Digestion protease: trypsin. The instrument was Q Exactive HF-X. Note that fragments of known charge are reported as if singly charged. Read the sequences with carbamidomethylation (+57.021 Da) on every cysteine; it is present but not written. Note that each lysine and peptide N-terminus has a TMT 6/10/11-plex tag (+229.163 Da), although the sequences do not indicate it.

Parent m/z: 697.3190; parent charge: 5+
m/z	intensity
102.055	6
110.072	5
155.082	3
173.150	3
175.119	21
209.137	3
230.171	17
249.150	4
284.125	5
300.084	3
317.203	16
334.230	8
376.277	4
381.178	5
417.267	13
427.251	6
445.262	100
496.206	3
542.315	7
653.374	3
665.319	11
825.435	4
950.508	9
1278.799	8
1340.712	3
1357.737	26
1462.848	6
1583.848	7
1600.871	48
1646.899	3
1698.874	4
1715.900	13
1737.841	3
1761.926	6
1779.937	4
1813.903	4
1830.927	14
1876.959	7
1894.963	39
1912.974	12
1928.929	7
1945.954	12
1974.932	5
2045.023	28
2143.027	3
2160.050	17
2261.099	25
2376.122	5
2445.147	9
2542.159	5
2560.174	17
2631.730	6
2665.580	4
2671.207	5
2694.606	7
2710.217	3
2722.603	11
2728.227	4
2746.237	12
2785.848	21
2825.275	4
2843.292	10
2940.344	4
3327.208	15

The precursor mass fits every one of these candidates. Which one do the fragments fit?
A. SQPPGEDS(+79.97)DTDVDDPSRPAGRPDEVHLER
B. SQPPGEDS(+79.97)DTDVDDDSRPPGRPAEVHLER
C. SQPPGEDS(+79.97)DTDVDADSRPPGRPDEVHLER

Answer: B
Matches among the b and y ions: 13 for A, 16 for B and 12 for C.

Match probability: 95%
Interpreted peaks: 102.06 [E immonium], 110.07 [H immonium], 155.08 [internal-PG], 175.12 [y1], 230.17 [intact tag], 284.13 [internal-PGE], 317.20 [b1], 381.18 [internal-PPGE], 417.27 [a2], 427.25 [b2-18], 445.26 [b2], 496.21 [internal-PPGED], 542.32 [b3], 653.37 [y5], 825.44 [b6], 950.51 [y8], 1340.71 [y12-17], 1357.74 [y12], 1583.85 [y14-17], 1600.87 [y14], 1698.87 [y15-17], 1715.90 [y15], 1813.90 [y16-17], 1830.93 [y16], 1928.93 [y17-17], 1945.95 [y17], 2045.02 [y18], 2143.03 [y19-17], 2160.05 [y19], 2261.10 [y20], 2376.12 [y21], 2445.15 [y22-98], 2560.17 [y23-98], 2746.24 [y25-98], 2843.29 [y26-98], 2940.34 [y27-98]